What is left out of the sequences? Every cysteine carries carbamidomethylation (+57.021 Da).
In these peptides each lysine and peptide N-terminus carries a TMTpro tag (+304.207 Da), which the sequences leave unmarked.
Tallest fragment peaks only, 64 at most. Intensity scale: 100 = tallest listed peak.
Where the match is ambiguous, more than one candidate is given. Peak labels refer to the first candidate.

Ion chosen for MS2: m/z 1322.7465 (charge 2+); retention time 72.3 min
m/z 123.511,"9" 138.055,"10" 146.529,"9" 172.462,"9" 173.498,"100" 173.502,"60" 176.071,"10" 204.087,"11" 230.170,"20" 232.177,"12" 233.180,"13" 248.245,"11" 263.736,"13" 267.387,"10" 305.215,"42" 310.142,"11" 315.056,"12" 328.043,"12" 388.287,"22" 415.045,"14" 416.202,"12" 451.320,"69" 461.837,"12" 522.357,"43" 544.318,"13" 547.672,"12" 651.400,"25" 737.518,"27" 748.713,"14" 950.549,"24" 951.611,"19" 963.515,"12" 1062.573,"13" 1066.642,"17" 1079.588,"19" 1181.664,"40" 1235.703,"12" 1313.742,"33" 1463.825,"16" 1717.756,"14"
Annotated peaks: 305.215 cleaved tag, 451.320 y1, 522.357 y2, 651.400 y3, 737.518 b1, 950.549 y6, 951.611 b3, 1062.573 y7-NH3, 1066.642 b4, 1079.588 y7, 1181.664 b5, 1313.742 precursor-H2O++, 1463.825 y11
Top hit: KVDDDLGTIEGLEEAK
Confidence in the match: 0.99
Close rivals: none found
Mods: only the fixed ones | Mass error: -0.2 ppm | Backbone bonds with an ion: 9 of 15 | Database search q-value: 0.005 | Taxon: Rattus norvegicus

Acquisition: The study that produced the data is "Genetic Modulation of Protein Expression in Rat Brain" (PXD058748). Organism(s): Rattus norvegicus. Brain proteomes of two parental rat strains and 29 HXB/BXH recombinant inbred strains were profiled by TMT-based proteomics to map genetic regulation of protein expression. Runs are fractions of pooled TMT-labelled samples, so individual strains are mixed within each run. The sample: material: whole brain. Proteolysis was carried out with trypsin. Acquired on Orbitrap Fusion with HCD.